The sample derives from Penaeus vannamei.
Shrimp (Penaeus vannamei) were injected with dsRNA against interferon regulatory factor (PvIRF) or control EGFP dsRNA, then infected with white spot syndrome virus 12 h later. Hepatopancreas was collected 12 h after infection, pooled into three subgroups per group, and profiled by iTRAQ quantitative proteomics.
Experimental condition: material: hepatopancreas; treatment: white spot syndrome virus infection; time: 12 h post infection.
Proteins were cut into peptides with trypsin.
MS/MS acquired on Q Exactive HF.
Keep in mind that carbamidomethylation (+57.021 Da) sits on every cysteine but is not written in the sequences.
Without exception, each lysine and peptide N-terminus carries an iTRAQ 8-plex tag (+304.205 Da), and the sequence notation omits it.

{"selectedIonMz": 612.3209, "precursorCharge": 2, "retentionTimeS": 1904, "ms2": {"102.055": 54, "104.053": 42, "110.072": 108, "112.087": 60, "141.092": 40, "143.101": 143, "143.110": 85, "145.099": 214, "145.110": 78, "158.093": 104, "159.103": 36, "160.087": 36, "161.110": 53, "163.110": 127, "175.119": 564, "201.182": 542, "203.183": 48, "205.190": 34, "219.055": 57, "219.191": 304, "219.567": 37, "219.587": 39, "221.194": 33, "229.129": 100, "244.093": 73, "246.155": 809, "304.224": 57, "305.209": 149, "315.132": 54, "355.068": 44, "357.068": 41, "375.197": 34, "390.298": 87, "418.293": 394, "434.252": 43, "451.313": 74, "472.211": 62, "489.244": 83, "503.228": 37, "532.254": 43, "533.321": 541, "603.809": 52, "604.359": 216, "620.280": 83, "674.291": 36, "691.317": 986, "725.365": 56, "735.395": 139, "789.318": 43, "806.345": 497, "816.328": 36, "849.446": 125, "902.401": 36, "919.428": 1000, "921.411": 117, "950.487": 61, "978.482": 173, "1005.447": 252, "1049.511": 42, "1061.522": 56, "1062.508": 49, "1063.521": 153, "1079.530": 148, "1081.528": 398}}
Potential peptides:
1. LDAMNEAR (firm)
Theoretical neutral mass: 1222.6283 Da; Matched intensity: 54%; Bond coverage: 7 of 7; Protein's organism: Penaeus vannamei; Measured neutral mass: 1222.627 Da
Annotation: 102.055 -> Imm-E; 104.053 -> Imm-M; 112.087 -> Imm-R-NH3; 158.093 -> y1-NH3; 175.119 -> y1; 229.129 -> y2-NH3; 244.093 -> internal NE; 246.155 -> y2; 305.209 -> whole tag; 375.197 -> y3; 390.298 -> a1; 418.293 -> b1; 472.211 -> y4-NH3; 489.244 -> y4; 533.321 -> b2; 603.809 -> precursor-NH3^2+; 604.359 -> b3; 620.280 -> y5; 674.291 -> y6-NH3; 691.317 -> y6; 735.395 -> b4; 789.318 -> y7-NH3; 806.345 -> y7; 849.446 -> b5; 950.487 -> a6; 978.482 -> b6; 1049.511 -> b7